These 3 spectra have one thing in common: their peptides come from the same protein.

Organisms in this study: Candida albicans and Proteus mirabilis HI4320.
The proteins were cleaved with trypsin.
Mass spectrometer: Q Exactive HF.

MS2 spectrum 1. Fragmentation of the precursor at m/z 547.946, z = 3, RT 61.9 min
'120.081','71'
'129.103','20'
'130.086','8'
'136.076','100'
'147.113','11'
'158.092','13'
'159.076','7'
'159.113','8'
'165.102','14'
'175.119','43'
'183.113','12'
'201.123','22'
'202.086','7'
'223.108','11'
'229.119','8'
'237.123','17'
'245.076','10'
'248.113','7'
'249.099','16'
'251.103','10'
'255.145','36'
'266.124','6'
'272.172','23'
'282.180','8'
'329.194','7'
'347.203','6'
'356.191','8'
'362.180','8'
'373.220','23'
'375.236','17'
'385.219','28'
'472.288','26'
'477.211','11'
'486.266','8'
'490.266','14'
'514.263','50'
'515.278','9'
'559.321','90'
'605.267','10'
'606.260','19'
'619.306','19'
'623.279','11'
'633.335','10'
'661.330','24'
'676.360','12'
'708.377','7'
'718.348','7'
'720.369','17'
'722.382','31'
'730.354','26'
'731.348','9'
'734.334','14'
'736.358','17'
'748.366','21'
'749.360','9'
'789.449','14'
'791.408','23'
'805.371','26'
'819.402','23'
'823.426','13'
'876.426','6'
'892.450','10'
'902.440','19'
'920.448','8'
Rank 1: RIDEFSATYSVTPR
Confidence: high, 99%
Annotation:
- Imm-F, 120.081
- Imm-Y, 136.076
- y_1-NH3, 158.092
- int SA, 159.076
- y_1, 175.119
- int VT-H2O, 183.113
- int VT, 201.123
- int YS-CO, 223.108
- int ID, 229.119
- int DE, 245.076
- int YS, 251.103
- y_2-NH3, 255.145
- y_2, 272.172
- y_3-NH3, 356.191
- y_3, 373.220
- b_3, 385.219
- y_4, 472.288
- a_4, 486.266
- b_4, 514.263
- y_5, 559.321
- a_5, 633.335
- b_5, 661.330
- a_6, 720.369
- y_6, 722.382
- b_6-H2O, 730.354
- b_6, 748.366
- a_7, 791.408
- b_7, 819.402
- y_7, 823.426
- a_8, 892.450
- b_8-H2O, 902.440
- b_8, 920.448
Probable co-eluting peptide: QHLDELVADEDLSR [z=3] - b_2 266.124, y_3 375.236, y_4 490.266, y_5 619.306, b_5 623.279, y_6 734.334, b_6 736.358, y_7 805.371

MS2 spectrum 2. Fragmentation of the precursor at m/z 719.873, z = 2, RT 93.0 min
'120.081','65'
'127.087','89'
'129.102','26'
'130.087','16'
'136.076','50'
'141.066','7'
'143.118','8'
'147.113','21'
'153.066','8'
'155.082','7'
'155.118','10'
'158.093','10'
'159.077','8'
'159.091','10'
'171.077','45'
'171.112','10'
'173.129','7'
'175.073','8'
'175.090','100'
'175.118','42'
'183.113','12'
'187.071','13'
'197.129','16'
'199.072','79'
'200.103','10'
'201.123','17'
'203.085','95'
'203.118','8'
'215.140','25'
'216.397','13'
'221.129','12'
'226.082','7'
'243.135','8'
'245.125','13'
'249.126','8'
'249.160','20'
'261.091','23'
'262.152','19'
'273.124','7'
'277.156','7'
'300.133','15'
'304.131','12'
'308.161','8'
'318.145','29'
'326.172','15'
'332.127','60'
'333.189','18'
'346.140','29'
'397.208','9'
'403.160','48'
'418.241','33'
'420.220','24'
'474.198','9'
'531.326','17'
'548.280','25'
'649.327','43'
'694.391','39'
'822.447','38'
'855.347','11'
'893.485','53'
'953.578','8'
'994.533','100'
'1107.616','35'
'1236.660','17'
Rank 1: AMEITAQYLGVSR
Confidence: high, 99%
Annotation:
- Imm-Y, 136.076
- int LG-CO, 143.118
- y_1-NH3, 158.093
- int LG, 171.112
- a_2, 175.090
- y_1, 175.118
- int IT-H2O, 197.129
- int AQ, 200.103
- b_2, 203.085
- int IT, 215.140
- int EI, 243.135
- y_2-NH3, 245.125
- int YL-CO, 249.160
- int ME, 261.091
- y_2, 262.152
- int YL, 277.156
- a_3, 304.131
- b_3, 332.127
- y_4, 418.241
- y_5, 531.326
- y_6, 694.391
- y_7, 822.447
- y_8, 893.485
- y_9, 994.533
- y_10, 1107.616
- y_11, 1236.660

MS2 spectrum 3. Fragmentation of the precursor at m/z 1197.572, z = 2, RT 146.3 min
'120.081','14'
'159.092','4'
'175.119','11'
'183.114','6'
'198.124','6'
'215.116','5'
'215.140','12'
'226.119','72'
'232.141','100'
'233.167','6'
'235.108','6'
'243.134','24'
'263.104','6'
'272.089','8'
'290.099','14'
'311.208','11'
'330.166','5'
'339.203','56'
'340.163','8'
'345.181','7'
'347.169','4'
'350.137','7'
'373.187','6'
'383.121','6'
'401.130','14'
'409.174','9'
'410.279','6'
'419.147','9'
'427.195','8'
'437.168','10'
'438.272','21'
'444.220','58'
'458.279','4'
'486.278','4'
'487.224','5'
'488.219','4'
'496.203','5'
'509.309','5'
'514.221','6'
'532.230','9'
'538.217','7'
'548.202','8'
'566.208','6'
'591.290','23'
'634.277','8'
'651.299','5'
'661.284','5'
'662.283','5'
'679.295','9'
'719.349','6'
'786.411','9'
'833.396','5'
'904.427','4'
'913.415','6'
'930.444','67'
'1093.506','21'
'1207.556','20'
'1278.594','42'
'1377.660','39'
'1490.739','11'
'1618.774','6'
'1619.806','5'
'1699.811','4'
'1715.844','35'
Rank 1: IESSDFPQIVANYPNQFPDGR
Confidence: high, 99%
Annotation:
- Imm-F, 120.081
- y_1, 175.119
- int PQ-CO, 198.124
- y_2-NH3, 215.116
- a_2, 215.140
- int PQ, 226.119
- y_2, 232.141
- int DF-CO, 235.108
- b_2, 243.134
- int DF, 263.104
- int SSD-H2O, 272.089
- int SSD, 290.099
- b_3, 330.166
- int PQI, 339.203
- int PNQ, 340.163
- y_3, 347.169
- int SDF, 350.137
- int FPQ, 373.187
- y_4-NH3, 427.195
- int SSDF, 437.168
- int PQIV, 438.272
- y_4, 444.220
- int DFPQ, 488.219
- int PQIVA, 509.309
- b_5-H2O, 514.221
- b_5, 532.230
- y_5, 591.290
- a_6, 651.299
- b_6-H2O, 661.284
- b_6, 679.295
- y_6, 719.349
- y_7, 833.396
- y_8-NH3, 913.415
- y_8, 930.444
- y_9, 1093.506
- y_10, 1207.556
- y_11, 1278.594
- y_12, 1377.660
- y_13, 1490.739
- y_15, 1715.844

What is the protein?
DNA-binding protein (PMI0154, B4EU92, Proteus mirabilis).

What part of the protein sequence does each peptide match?
IESSDFPQIVANYPNQFPDGR (68-88), RIDEFSATYSVTPR (151-164), AMEITAQYLGVSR (189-201).

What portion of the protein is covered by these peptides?
A total of 48 of 210 residues (23%).